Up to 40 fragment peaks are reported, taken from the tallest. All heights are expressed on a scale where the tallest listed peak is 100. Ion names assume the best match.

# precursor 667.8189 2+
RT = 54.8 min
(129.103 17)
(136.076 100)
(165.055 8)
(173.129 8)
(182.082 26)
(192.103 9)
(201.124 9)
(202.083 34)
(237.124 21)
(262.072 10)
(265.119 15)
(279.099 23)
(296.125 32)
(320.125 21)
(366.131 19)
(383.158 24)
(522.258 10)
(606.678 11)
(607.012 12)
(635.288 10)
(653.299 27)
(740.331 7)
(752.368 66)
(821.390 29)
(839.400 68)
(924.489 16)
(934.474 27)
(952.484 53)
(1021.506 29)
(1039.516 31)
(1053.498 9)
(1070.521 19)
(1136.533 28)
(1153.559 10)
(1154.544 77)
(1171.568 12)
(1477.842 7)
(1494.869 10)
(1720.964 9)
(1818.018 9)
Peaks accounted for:
182.082 → y(1)
296.125 → y(2)
383.158 → y(3)
1070.521 → y(9)
1171.568 → y(10)
265.119 → b(2)
522.258 → b(4)
653.299 → b(5)
752.368 → b(6)
839.400 → b(7)
952.484 → b(8)
1039.516 → b(9)
1153.559 → b(10)
279.099 → y(2)-NH3
366.131 → y(3)-NH3
1053.498 → y(9)-NH3
1154.544 → y(10)-NH3
635.288 → b(5)-H2O
821.390 → b(7)-H2O
934.474 → b(8)-H2O
1021.506 → b(9)-H2O
1136.533 → b(10)-NH3
237.124 → a(2)
924.489 → a(8)
173.129 → int(SI-CO)
201.124 → int(SI)
202.083 → int(SN)
136.076 → imm. Y
Match: YTEKMVSISNY (confidence 99%)
PTMs: none | Formula: C59H91N13O20S | Calculated monoisotopic mass: 1333.6224 Da | Precursor error: +0.6 ppm | Backbone bonds with an ion: 9 of 10 | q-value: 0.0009 | Taxon: Homo sapiens | Observed mass: 1333.623 Da

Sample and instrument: The sample was taken from Homo sapiens. Sample details: strain: HCT116; material: colon cancer cells. Was there a digestion step? No, the peptides were measured without protease treatment. The mass spectrometer was Orbitrap Fusion Lumos.